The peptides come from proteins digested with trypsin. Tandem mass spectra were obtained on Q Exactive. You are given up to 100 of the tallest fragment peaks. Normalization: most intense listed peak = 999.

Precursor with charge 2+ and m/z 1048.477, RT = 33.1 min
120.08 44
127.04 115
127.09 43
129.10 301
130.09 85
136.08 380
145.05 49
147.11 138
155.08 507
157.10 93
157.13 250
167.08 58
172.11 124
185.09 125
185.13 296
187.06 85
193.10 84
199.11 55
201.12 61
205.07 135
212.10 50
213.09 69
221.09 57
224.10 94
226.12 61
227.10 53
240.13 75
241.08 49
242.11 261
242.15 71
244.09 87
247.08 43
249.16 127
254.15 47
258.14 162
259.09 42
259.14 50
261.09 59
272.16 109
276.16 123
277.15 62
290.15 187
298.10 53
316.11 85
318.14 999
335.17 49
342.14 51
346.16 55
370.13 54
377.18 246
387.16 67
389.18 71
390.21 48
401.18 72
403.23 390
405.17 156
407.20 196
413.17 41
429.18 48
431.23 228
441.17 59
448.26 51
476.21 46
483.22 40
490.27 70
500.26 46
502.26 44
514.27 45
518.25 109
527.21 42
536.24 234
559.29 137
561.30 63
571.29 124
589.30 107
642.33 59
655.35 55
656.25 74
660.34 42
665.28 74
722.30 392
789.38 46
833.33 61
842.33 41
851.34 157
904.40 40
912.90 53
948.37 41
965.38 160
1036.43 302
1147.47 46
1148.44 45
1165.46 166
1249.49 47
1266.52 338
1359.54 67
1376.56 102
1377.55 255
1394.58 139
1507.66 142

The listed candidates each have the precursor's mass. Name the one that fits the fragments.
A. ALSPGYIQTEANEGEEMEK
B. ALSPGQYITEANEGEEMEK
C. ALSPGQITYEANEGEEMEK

A: ALSPGYIQTEANEGEEMEK.

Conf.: 0.99
Fragment ions: int(PGY) (318.14); int(PG) (155.08); y6 (722.30); imm. Y (136.08); y11 (1266.52); y9 (1036.43); y1-18 (129.10); b2 (185.13); int(SPG) (242.11); y12-17 (1377.55); a2 (157.13); y4 (536.24); int(PGYI) (431.23); y3 (407.20); y10 (1165.46); y2-18 (258.14); y8 (965.38); y7 (851.34); int(SPGY) (405.17); y13 (1507.66); y12 (1394.58); y1 (147.11); int(PGYIQ) (559.29); int(YI-28) (249.16); int(SP) (185.09); b6-18 (571.29); y2 (276.16); b3 (272.16); b6 (589.30); y12-18 (1376.56); int(SPG-18) (224.10); int(SP-28) (157.10); int(NE) (244.09); y1-17 (130.09); int(EGE) (316.11); int(GY-28) (193.10); y5 (665.28); int(IQ) (242.15); y3-18 (389.18); a6 (561.30); int(YI) (277.15); int(LS) (201.12); y7-18 (833.33); int(EM) (261.09); int(SP-18) (167.08); int(GY) (221.09); int(EGE-18) (298.10); y16^2+ (912.90); int(EE-18) (241.08); y11-17 (1249.49); b3-18 (254.15); y10-18 (1147.47); y10-17 (1148.44); int(PG-28) (127.09); int(EE) (259.09); int(PGYIQT) (660.34); y8-17 (948.37)